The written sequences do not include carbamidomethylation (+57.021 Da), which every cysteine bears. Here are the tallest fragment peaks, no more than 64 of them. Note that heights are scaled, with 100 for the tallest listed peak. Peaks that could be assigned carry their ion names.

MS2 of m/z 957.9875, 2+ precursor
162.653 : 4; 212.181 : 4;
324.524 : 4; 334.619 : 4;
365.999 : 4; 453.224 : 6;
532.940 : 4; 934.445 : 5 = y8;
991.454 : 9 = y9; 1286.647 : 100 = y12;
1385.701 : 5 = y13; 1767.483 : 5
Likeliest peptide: GSVQSAVPVVGPSVTCQSR
Assignment confidence: low

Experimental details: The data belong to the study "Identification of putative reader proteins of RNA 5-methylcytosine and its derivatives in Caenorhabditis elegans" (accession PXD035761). The origin of the sample is Caenorhabditis elegans. Sample details: material: whole worm lysate, RNA bait pulldown; time: gravid adult; medium: NGM plates with E. coli HB101. The protease here was trypsin. Recorded on Q Exactive. Processing: isotope clusters collapsed and converted to charge 1; other peaks left as measured.